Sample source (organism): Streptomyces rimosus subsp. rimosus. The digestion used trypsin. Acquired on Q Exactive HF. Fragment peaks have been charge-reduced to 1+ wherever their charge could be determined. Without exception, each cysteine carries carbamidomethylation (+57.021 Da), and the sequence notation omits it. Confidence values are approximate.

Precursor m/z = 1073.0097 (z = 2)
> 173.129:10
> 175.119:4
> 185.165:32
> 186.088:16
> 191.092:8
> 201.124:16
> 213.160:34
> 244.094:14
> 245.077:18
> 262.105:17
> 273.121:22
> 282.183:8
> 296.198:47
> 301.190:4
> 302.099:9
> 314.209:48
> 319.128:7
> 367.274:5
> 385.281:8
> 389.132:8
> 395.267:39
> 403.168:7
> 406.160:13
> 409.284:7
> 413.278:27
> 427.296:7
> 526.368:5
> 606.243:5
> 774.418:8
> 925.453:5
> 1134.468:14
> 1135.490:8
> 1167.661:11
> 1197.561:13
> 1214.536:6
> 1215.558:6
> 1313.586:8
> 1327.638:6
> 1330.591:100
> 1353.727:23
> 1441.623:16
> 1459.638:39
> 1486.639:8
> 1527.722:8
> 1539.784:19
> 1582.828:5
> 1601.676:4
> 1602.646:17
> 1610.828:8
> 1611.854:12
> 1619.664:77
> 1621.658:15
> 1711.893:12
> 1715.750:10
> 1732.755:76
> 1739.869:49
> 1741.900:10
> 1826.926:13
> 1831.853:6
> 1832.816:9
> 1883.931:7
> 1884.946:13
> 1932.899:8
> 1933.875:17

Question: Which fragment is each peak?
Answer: y2+ +QD 262.105 | y3+ +G 319.128 | y4+ +S 406.160 | y6+ +AE 606.243 | y11+ 1134.468 | y13+ +PV 1330.591 | y14+ +E 1459.638 | y15+ +C 1619.664 | y16+ +L 1732.755 | b2+ +IV 213.160 | b3+ +T 314.209 | b4+ +V 413.278 | b5+ +L 526.368 | b10+ 1167.661 | b12+ +GE 1353.727 | b14+ +GE 1539.784 | b15+ +A 1610.828 | b16+ +E 1739.869 | b17+ +S 1826.926 | b18+ +G 1883.931 | y2-H2O+ 244.094 | y2-NH3+ 245.077 | y3-NH3+ 302.099 | y4-NH3+ 389.132 | y14-H2O+ 1441.623 | y15-H2O+ 1601.676 | y15-NH3+ 1602.646 | b3-H2O+ 296.198 | b4-H2O+ 395.267 | a2+ 185.165 | a4+ 385.281 | a15+ 1582.828 | int(VT-CO) 173.129 | int(GQ) 186.088 | int(VT) 201.124 | int(SGQ) 273.121 | int(LCE) 403.168 | b18+ M+1 1884.946

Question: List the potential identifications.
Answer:
  IVTVLCEPVRGEGEAESGQD (99%)